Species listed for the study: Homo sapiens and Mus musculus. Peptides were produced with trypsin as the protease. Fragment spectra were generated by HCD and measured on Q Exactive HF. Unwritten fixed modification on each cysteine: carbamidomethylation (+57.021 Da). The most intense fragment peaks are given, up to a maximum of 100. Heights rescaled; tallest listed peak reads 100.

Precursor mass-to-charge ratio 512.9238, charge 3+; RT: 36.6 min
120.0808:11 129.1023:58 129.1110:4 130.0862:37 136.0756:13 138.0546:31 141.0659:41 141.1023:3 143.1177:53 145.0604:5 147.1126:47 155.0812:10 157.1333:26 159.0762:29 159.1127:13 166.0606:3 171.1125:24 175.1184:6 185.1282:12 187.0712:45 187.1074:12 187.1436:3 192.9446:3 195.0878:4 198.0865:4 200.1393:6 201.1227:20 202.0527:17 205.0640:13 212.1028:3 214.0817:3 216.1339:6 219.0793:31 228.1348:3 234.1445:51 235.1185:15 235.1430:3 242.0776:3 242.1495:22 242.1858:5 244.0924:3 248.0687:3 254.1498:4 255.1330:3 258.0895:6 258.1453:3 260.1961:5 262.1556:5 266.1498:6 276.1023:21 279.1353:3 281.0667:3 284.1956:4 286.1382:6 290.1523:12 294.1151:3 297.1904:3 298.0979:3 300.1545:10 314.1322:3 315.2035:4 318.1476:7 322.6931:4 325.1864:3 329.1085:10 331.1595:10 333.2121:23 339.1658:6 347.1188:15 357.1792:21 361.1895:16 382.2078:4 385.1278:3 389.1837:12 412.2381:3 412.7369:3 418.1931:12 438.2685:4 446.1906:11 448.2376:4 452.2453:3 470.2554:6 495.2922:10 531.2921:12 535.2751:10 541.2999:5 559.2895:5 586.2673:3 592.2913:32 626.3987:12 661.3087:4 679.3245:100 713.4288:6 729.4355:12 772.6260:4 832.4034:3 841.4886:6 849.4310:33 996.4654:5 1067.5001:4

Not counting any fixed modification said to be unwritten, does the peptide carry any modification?
Yes, it is modified: oxidation on M7.

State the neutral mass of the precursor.
It comes to 1535.750 Da, via (m/z − 1.00728) × 3.

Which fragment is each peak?
| m/z | ion |
|---|---|
| 147.11 | y1 |
| 234.14 | y2 |
| 333.21 | y3 |
| 448.24 | y4 |
| 535.28 | y5 |
| 592.29 | y6 |
| 679.32 | y7 |
| 849.43 | y9 |
| 996.47 | y10 |
| 1067.50 | y11 |
| 187.07 | b2 |
| 300.15 | b3 |
| 357.18 | b4 |
| 470.26 | b5 |
| 541.30 | b6 |
| 129.10 | y1-18 |
| 130.09 | y1-17 |
| 216.13 | y2-18 |
| 315.20 | y3-18 |
| 661.31 | y7-18 |
| 331.16 | y7-18^2+ |
| 832.40 | y9-17 |
| 339.17 | b4-18 |
| 452.25 | b5-18 |
| 159.08 | a2 |
| 242.15 | int. GIA |
| 258.15 | int. GIS |
| 276.10 | int. AM(ox)G |
| 284.20 | int. IGI |
| 286.14 | int. DIG |
| 318.15 | int. M(ox)GI |
| 347.12 | int. SGSD |
| 389.18 | int. GIAM(ox) |

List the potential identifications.
ADIGIAM(ox)GISGSDVSK - very high